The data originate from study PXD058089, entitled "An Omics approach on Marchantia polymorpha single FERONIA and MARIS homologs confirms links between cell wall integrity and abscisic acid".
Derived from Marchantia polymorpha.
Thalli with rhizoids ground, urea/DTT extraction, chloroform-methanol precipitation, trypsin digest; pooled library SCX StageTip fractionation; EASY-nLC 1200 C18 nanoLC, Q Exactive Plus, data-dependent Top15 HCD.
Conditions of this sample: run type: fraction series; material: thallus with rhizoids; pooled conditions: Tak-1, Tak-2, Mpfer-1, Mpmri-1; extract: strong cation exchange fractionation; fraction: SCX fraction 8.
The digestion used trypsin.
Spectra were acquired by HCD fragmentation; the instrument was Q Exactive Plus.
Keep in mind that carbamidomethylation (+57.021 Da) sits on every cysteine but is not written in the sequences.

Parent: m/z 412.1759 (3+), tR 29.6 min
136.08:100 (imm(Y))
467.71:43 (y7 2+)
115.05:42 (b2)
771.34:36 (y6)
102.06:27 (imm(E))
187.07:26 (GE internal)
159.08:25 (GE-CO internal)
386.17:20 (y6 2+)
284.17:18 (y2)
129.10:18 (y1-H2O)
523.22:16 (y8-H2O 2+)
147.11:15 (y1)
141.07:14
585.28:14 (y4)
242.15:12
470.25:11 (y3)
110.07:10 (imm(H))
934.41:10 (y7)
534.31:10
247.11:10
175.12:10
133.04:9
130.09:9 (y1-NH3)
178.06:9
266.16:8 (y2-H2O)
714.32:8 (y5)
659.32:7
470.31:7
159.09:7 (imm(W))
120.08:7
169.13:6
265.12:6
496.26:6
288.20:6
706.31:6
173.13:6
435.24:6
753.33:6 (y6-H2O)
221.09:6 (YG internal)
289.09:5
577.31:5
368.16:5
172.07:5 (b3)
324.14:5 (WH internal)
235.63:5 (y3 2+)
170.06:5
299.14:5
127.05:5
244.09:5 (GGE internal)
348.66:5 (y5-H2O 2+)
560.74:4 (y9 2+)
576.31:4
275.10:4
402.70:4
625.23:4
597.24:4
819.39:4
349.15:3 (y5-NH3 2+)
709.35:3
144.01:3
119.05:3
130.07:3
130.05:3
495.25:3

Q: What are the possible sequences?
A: GGGEYGEDWHK (99%)

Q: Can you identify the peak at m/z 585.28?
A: The peak at m/z 585.28 comes from y4, that is, the last 4 residues (DWHK), charge 1+.